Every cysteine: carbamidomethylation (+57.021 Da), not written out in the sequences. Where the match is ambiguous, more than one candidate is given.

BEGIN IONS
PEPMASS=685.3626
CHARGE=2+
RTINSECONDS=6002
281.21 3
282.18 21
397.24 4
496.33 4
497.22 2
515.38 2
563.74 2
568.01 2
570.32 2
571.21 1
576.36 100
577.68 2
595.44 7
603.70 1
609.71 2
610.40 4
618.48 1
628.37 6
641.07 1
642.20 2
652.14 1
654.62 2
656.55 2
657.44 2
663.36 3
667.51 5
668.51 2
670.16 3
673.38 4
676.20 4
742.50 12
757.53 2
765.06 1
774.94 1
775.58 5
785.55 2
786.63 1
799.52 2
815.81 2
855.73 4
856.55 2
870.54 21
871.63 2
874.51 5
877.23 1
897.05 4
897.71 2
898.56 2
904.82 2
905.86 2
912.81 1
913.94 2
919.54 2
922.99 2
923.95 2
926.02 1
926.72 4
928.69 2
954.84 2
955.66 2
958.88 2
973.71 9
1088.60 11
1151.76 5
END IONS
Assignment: SMPQALFVVDPR[Label:13C(6)15N(4)] (99%)
Mods: a heavy SILAC label on R12 | Monoisotopic mass: 1368.7099 Da | Backbone bonds with an ion: 7 of 11 | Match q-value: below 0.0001 | From protein: Small ribosomal subunit protein uS2 (rpsB, A6QGF6) | Residues: 156-167 | Order not fixed by the main ion series: S1-M2, P3-Q4, A5-L6, P11-R12
Ions assigned: {"282.18": "y2", "397.24": "y3", "496.33": "y4", "595.44": "y5", "742.50": "y6", "926.72": "y8", "1151.76": "y10", "576.36": "y10^2", "628.37": "b6", "775.58": "b7", "874.51": "b8", "973.71": "b9", "1088.60": "b10", "610.40": "b6-18", "757.53": "b7-18", "955.66": "b9-18"}

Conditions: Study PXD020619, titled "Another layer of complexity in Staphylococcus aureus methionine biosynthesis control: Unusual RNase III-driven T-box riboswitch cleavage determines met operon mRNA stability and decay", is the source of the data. This one is from Staphylococcus aureus subsp. aureus str. Newman. The proteins underwent trypsin digestion. Fragmentation by CID. Fragment tolerance: 0.5 m/z.